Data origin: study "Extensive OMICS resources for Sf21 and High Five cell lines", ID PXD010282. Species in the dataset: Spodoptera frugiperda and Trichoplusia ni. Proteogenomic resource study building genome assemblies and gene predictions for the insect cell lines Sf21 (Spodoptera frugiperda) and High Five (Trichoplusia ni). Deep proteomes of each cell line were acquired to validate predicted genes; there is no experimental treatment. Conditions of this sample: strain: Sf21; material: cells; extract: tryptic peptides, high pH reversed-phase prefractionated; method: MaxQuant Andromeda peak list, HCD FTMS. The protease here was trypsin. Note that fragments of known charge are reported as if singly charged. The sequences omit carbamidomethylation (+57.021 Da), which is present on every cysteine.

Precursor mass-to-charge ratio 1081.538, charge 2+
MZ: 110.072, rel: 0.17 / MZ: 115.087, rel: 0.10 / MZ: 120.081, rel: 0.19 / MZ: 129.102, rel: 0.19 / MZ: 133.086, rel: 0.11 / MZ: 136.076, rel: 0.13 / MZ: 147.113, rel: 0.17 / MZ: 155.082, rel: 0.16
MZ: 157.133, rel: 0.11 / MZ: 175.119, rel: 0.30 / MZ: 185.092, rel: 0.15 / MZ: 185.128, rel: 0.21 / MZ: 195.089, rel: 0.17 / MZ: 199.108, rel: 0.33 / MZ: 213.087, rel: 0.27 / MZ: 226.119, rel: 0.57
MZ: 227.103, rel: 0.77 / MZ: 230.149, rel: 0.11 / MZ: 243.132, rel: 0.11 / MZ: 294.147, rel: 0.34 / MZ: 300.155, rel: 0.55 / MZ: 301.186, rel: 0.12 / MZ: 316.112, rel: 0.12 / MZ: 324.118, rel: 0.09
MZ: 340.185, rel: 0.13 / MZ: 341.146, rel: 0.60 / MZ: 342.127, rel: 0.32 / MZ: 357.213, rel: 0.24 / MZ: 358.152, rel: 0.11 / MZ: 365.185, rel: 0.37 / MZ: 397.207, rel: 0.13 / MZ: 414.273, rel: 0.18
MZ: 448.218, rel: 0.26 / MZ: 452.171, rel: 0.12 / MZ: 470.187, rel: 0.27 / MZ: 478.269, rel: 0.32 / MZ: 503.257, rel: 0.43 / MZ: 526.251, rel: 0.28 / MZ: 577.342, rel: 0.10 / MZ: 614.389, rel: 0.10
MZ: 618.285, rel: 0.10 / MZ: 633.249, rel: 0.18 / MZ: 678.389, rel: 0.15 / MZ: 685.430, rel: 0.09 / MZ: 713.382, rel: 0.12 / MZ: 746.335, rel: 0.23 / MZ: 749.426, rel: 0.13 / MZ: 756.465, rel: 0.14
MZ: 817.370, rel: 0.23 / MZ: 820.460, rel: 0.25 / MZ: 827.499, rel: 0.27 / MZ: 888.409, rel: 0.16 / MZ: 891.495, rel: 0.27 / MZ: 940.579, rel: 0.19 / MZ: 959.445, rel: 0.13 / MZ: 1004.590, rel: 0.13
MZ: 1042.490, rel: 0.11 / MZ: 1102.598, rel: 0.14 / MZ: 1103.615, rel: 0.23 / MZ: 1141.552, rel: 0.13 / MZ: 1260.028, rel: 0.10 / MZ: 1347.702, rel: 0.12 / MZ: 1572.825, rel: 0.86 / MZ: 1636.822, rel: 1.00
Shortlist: {"LADPEPGADEYLAAATVLAM[+15.9949]K": "99%"}
Modifications: oxidation on M20
Explained intensity: 60%
Backbone bonds with an ion: 14 of 20
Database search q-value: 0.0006
Peak identities: 147.113 y1+ | 294.147 y2+ | 365.185 y3+ | 478.269 y4+ | 577.342 y5+ | 678.389 y6+ | 749.426 y7+ | 820.460 y8+ | 891.495 y9+ | 1004.590 y10+ | 1636.822 y16+ | 185.128 b2+ | 300.155 b3+ | 397.207 b4+ | 526.251 b5+ | 129.102 y1-H2O+ | 230.149 y2-CH4SO+ | 301.186 y3-CH4SO+ | 414.273 y4-CH4SO+ | 614.389 y6-CH4SO+ | 756.465 y8-CH4SO+ | 827.499 y9-CH4SO+ | 940.579 y10-CH4SO+ | 1572.825 y16-CH4SO+ | 157.133 a2+ | 226.119 internal PGA | 316.112 internal ADE | 324.118 internal DPE-H2O | 341.146 internal PGAD | 342.127 internal DPE | 470.187 internal PGADE | 633.249 internal PGADEY | 136.076 imm. Y